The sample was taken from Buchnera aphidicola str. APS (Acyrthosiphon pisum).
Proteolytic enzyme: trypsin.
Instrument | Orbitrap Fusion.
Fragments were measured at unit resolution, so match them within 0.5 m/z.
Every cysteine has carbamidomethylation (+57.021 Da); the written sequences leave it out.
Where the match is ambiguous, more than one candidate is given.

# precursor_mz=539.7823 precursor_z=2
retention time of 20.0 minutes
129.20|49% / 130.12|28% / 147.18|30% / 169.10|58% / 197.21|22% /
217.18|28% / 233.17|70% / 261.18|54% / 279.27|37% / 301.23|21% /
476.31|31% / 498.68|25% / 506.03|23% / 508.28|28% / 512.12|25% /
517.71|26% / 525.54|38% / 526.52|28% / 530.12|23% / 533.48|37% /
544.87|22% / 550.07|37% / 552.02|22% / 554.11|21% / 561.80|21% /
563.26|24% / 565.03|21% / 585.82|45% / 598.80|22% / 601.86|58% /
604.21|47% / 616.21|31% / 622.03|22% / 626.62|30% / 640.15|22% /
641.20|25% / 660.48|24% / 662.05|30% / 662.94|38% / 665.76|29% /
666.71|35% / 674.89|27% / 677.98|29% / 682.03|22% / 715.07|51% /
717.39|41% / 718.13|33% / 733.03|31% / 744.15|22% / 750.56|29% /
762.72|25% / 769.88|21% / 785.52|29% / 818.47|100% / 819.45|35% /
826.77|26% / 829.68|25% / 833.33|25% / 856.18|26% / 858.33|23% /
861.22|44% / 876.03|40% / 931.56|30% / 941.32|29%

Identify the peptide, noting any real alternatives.
M[+15.9949]LTLQAETR (prob. 99%)

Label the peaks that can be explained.
y4 = 476.31; y5 = 604.21; y6 = 717.39; y7 = 818.47; y8 = 931.56; b2 = 261.18; a2 = 233.17; y7+i = 819.45

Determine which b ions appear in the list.
b2.